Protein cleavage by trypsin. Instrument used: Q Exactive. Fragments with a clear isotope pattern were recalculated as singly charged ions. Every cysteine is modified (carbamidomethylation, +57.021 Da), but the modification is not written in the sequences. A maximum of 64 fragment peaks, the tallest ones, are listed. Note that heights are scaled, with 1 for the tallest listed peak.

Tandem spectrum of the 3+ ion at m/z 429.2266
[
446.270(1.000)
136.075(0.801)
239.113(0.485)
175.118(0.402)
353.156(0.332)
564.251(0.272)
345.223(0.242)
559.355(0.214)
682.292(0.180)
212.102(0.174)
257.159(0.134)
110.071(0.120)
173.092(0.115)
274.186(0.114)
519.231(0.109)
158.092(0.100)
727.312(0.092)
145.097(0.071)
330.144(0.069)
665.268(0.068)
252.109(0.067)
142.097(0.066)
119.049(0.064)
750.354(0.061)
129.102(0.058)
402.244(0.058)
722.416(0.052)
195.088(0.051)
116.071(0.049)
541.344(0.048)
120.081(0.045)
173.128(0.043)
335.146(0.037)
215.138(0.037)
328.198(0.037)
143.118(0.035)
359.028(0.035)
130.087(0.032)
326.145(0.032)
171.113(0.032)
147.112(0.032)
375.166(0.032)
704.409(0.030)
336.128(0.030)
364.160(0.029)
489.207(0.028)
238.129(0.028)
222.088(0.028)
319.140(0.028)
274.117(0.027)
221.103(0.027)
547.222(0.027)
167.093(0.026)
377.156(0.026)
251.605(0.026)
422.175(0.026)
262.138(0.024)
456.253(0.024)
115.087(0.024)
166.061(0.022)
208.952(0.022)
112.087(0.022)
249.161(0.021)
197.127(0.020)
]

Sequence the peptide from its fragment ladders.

In neutral form, the 3+ precursor at m/z 429.2266 has a mass of 1284.658 Da.

With water plus a proton (19.018) as the starting point, the y ladder from the C-terminus reads:
y1 175.118: +156.100 = R
y2 274.186: +99.068 = V
y3 345.223: +71.037 = A
y4 446.270: +101.047 = T
y5 559.355: +113.085 = L/I
y6 722.416: +163.061 = Y
From the final y ion to the full peptide (MH+): 563.25 = an open gap

b ions read from the N-terminal end; the starting point is a proton (1.007):
b2 239.113: +238.106 = tentatively H + T, order unknown
b3 353.156: +114.043 = N
b5 564.251: +211.095 = tentatively N + P, order unknown
b6 727.312: +163.061 = Y

Sequence with mass gaps: (238.106 Da)N(211.095 Da)YLTAVR. Read L as L or I.

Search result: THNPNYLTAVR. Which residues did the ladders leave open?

- TH: calculated 238.107, observed 238.106
- PN: calculated 211.096, observed 211.095
Whole peptide: calculated 1284.657 Da, measured 1284.658.

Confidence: firm
Labelled peaks: y1 = 175.118, y2 = 274.186, y3 = 345.223, y4 = 446.270, y5 = 559.355, y6 = 722.416, b2 = 239.113, b3 = 353.156, b5 = 564.251, b6 = 727.312, b6²⁺ = 364.160, y1-NH3 = 158.092, y2-NH3 = 257.159, y3-NH3 = 328.198, y5-H2O = 541.344, y6-H2O = 704.409, b2-H2O = 221.103, b3-H2O = 335.146, b3-NH3 = 336.128, b5-NH3 = 547.222, b5-NH3²⁺ = 274.117, internal AV-CO = 143.118, internal TA-CO = 145.097, internal AV = 171.113, internal TA = 173.092, internal LT-H2O = 197.127, internal NP = 212.102, internal LT = 215.138, internal HN = 252.109, internal NPN = 326.145, internal PNY = 375.166, internal NPNY = 489.207, H immonium = 110.071, R-NH3 immonium = 112.087, Y immonium = 136.075